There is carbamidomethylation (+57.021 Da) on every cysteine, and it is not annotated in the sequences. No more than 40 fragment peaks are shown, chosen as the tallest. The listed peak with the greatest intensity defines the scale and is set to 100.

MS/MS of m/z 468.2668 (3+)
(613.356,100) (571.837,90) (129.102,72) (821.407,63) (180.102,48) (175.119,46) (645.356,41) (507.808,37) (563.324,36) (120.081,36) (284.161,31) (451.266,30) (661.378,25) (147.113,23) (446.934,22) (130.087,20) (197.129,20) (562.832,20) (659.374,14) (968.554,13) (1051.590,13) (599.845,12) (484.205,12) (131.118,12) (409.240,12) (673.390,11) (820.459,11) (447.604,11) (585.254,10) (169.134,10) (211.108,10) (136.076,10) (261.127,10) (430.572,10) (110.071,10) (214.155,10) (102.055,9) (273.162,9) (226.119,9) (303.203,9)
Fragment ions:
175.119	y1+
197.129	b2-CH4SO+
261.127	b2+
273.162	y4++
430.572	y10+++
446.934	p-CH4SO+++
451.266	y7++
562.832	y9-H2O++
563.324	y9-NH3++
571.837	y9++
613.356	y10-CH4SO++
645.356	y10++
Sequence: IM(+15.99)QILKDRVDR - 0.99
Mods: oxidation on M2
Formula: C59H107N19O18S
Matched intensity: 43%
Observed mass: 1401.779 Da

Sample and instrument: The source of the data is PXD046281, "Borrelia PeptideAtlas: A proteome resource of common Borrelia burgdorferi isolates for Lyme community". The sample originates from Borreliella burgdorferi. Sample conditions: run type: fraction series; strain: B31-5A4; extract: total proteome, high pH reversed-phase fractionation; fraction: fraction 12.